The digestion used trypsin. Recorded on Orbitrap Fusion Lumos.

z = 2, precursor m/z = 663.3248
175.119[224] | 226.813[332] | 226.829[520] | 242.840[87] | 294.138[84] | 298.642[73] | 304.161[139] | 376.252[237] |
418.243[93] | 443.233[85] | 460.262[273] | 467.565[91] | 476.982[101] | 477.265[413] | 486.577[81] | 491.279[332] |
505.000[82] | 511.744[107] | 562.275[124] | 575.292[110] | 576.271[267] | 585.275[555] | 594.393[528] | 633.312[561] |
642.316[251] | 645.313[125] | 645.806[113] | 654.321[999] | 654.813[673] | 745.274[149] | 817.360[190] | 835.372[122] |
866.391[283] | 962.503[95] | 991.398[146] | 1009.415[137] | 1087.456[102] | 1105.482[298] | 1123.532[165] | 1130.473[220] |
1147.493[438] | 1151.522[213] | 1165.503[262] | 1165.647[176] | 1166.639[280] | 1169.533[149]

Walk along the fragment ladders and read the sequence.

The precursor has m/z 663.3248 and charge 2+, which gives a neutral mass of 1324.635 Da.

y series, read from the C-terminus, beginning at water plus a proton (19.018):
y1 175.119: +156.101 = R
y2 304.161: +129.042 = E
y3 460.262: +156.101 = R
y4 575.292: +115.030 = D
y6 835.372: +260.080 = a gap that fits E + M (order open)
The gap from the last y ion to the whole peptide (MH+) is 490.27, which corresponds to a gap that fits W, or A + D, or E + G, after taking off the terminal +304.21 (order open)

b fragments, read from the N-terminus, starting with one proton (1.007):
b1 376.252: +375.245 = A with the terminal +304.21
b2 491.279: +115.027 = D
b? 866.391: +375.112 = a gap, not read here
b? 1151.522: +285.131 = a gap that fits E + R, or V + W (order open)
Taking water and the last b ion from MH+ leaves 156.11 = R

Partial sequence: (tmtpro)-AD{260.080}DRER.

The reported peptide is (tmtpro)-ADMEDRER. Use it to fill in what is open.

260.080: ME, 260.083 by calculation
Total: 1324.637 Da calculated, 1324.635 Da from the precursor.

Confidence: 99%
Ion assignments: p-H2O 2+ (654.321) | p-NH3 2+ (654.813) | b_2 (491.279) | b_5 (866.391) | y_3 (460.262) | b_7 2+ (576.271) | b_1 (376.252) | y_1 (175.119) | b_7 (1151.522) | y_6-H2O (817.360) | a_7 (1123.532) | y_2 (304.161) | y_6 (835.372) | y_4 (575.292) | b_6 2+ (511.744) | y_3-NH3 (443.233)